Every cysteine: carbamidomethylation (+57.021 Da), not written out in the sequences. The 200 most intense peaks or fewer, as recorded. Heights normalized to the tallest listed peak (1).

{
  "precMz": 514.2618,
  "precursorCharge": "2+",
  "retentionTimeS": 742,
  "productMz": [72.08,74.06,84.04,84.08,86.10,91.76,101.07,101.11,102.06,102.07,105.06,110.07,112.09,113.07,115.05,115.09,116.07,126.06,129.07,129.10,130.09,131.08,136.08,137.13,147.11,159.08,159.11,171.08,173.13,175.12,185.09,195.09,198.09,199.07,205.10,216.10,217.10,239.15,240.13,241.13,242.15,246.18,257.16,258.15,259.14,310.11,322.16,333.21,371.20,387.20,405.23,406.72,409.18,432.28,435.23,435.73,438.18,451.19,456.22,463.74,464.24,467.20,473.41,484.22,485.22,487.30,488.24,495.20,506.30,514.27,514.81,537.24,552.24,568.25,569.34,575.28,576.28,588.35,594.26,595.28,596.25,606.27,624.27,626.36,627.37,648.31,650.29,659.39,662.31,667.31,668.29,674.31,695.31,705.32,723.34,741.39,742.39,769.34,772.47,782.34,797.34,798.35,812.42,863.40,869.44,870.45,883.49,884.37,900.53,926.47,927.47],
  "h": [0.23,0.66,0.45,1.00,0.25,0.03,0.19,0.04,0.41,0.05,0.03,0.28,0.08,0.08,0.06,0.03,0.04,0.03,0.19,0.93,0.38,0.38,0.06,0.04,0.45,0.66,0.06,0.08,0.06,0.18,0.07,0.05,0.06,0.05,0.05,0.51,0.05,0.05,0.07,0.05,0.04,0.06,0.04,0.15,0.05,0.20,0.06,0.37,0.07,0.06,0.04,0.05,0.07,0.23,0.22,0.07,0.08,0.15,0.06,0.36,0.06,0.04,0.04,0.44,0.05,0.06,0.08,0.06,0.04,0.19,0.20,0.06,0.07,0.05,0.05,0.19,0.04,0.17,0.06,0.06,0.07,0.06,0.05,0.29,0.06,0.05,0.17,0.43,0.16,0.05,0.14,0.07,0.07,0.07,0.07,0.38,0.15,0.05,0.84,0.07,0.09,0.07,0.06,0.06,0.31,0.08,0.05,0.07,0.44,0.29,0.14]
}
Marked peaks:
84.08 K-NH3 immonium
129.10 y1-H2O
74.06 a1
159.08 b2
216.10 b3
147.11 y1
130.09 y1-NH3
131.08 a2
741.39 y7
333.21 y3
463.74 y10 2+
869.44 y9
626.36 y6
926.47 y10
110.07 H immonium
432.28 y4
72.08 V immonium
435.23 y9 2+
310.11 int DGH
742.39 y7 isotope
870.45 y9 isotope
695.31 b8
371.20 y7 2+
409.18 int DGHV
435.73 y9 2+ isotope
782.34 b9
596.25 b7
198.09 b3-H2O
812.42 y8
464.24 y10 2+ isotope
627.37 y6 isotope
246.18 y2
863.40 b10-H2O
569.34 y5
568.25 a7
406.72 y8 2+
217.10 b3 isotope
101.11 K immonium
Match: TGGADGHVSVK
Chance of being right: 99%
Elemental formula: C42H70N14O16
Theoretical neutral mass: 1026.5094 Da
Mass error: -0.4 ppm
Matched intensity: 53%
Bonds covered: 10 of 10
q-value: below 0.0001
Protein: SLC8A (MEDL_51639, A0A8S3U1S0)
Location: 455-465
Neutral mass: 1026.509 Da

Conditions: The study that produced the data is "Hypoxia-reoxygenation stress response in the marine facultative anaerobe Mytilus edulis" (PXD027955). Sample from Mytilus edulis. Digestion enzyme: trypsin. MS/MS acquired on Q Exactive.